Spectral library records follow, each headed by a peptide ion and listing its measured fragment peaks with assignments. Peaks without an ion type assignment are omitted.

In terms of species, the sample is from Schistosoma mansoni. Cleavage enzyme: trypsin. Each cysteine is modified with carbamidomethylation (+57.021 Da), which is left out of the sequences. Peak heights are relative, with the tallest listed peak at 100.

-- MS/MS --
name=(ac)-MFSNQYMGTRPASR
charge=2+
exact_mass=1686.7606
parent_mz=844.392
120.081	73 "imm. F";
136.076	24 "imm. Y";
146.063	5 "a_1";
158.093	2 "y_1-17";
175.119	23 "y_1";
262.151	4 "y_2";
321.127	18 "b_2";
349.151	4 "internal FSN";
390.149	7 "b_3-18";
408.159	6 "b_3";
430.241	41 "y_4";
477.211	3 "internal FSNQ";
504.192	3 "b_4-18";
632.254	3 "b_5-18";
633.233	3 "b_5-17";
650.260	17 "b_5";
727.385	41 "y_7-17";
744.415	3 "y_7";
813.322	8 "b_6";
858.427	35 "y_8-17";
1021.491	33 "y_9-17";
1038.516	4 "y_9";
1149.550	9 "y_10-17";
1230.537	5 "a_10";
1258.532	19 "b_10";
1263.582	5 "y_11-17";
1350.618	12 "y_12-17";
1497.684	5 "y_13-17";
1687.771	100 "prec"
Certainty: very high

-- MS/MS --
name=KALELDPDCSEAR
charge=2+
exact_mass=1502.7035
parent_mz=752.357
157.133	5 "internal AL-28";
175.119	5 "y_1";
182.128	3 "b_2-18";
183.113	2 "b_2-17";
185.128	7 "internal AL";
200.139	4 "b_2";
213.087	1 "internal DP";
215.139	3 "internal LE-28";
225.124	1 "internal LE-18";
243.134	5 "internal LE";
246.156	7 "y_2";
295.212	2 "b_3-18";
313.222	2 "b_3";
314.171	2 "internal ALE";
424.254	2 "b_4-18";
442.268	1 "b_4";
471.244	1 "internal LELD";
527.357	1 "a_5";
555.351	2 "b_5";
622.262	20 "y_5";
670.377	11 "b_6";
737.288	2 "y_6";
817.316	2 "y_7-17";
834.341	100 "y_7";
949.366	18 "y_8";
1062.450	14 "y_9";
1191.494	11 "y_10";
1304.582	8 "y_11";
1375.610	11 "y_12"
Certainty: very high

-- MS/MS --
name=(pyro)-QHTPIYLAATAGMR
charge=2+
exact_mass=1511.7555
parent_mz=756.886
110.071	93 "imm. H";
136.076	62 "imm. Y";
171.112	10 "internal TP-28";
175.119	56 "y_1";
183.149	33 "internal PI-28";
199.107	8 "internal TP";
211.143	21 "internal PI";
221.103	38 "a_2";
249.097	92 "b_2";
312.191	4 "internal TPI";
322.148	7 "a_3";
346.154	5 "y_3-17";
348.192	4 "internal YLA";
350.145	92 "b_3";
374.207	15 "internal PIY";
417.188	5 "y_4-17";
429.186	23 "b_4-18";
434.216	6 "y_4";
531.270	5 "b_10-18^2";
532.290	9 "a_5";
535.266	9 "y_5";
542.273	18 "b_5-18";
560.282	12 "b_5";
606.304	22 "y_6";
677.338	61 "y_7";
705.331	7 "b_6-18";
723.345	4 "b_6";
790.422	52 "y_8";
953.487	88 "y_9";
1066.574	24 "y_10";
1163.623	100 "y_11";
1264.671	6 "y_12"
Certainty: very high

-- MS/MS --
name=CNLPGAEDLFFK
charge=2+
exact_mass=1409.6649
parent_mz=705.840
120.081	13 "imm. F";
129.102	7 "y_1-18";
130.087	2 "y_1-17";
133.043	15 "a_1";
147.113	5 "y_1";
155.082	4 "internal PG";
226.119	3 "internal PGA";
229.119	1 "internal DL";
247.086	2 "a_2";
257.071	5 "b_2-18";
258.054	22 "b_2-17";
261.160	1 "internal LF";
275.081	92 "b_2";
294.181	8 "y_2";
316.115	1 "internal AED";
355.162	15 "internal PGAE";
358.161	1 "internal EDL";
360.170	5 "a_3";
370.154	4 "b_3-18";
371.139	4 "b_3-17";
388.165	27 "b_3";
441.249	7 "y_3";
470.189	20 "internal PGAED";
505.231	1 "internal EDLF";
554.333	12 "y_4";
583.272	6 "internal PGAEDL";
669.358	8 "y_5";
798.403	5 "y_6";
869.442	5 "y_7";
926.462	19 "y_8";
1005.506	2 "y_9-18";
1023.517	100 "y_9";
1136.598	4 "y_10"
Certainty: very high

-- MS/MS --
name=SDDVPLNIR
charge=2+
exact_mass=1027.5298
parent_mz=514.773
72.081	14 "imm. V";
86.097	20 "imm. L/I";
87.056	2 "imm. N";
88.040	1 "imm. D";
175.071	8 "a_2";
175.119	7 "y_1";
183.149	2 "internal PL-28";
200.139	2 "internal LN-28";
203.066	17 "b_2";
211.144	2 "internal PL";
228.134	4 "internal LN";
300.082	4 "b_3-18";
318.093	48 "b_3";
325.187	6 "internal PLN";
385.220	3 "y_3-17";
402.244	3 "y_3";
438.271	2 "internal PLNI";
498.303	1 "y_4-17";
595.355	6 "y_5-17";
612.383	100 "y_5";
711.452	9 "y_6";
826.478	10 "y_7"
Certainty: very high

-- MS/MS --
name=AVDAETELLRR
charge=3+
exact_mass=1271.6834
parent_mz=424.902
88.040	3 "imm. D";
102.055	11 "imm. E";
112.087	7 "imm. R-17";
143.118	100 "a_2";
157.108	1 "y_1-18";
158.093	1 "y_1-17";
159.077	19 "internal DA-28";
171.113	18 "b_2";
173.092	4 "internal AE-28";
175.119	32 "y_1";
187.072	18 "internal DA";
187.108	1 "internal VD-28";
201.087	4 "internal AE";
203.102	2 "internal ET-28";
213.087	4 "internal ET-18";
215.102	3 "internal VD";
231.098	4 "internal ET";
286.140	3 "b_3";
314.194	2 "y_2-17";
316.114	5 "internal DAE";
427.277	9 "y_3-17";
444.304	2 "y_3";
458.763	3 "y_7^2";
540.361	10 "y_4-17";
557.388	8 "y_4";
669.407	12 "y_5-17";
686.431	2 "y_5";
770.451	29 "y_6-17";
787.478	19 "y_6";
899.494	6 "y_7-17";
987.557	45 "y_8";
1102.584	76 "y_9";
1201.647	3 "y_10"
Certainty: very high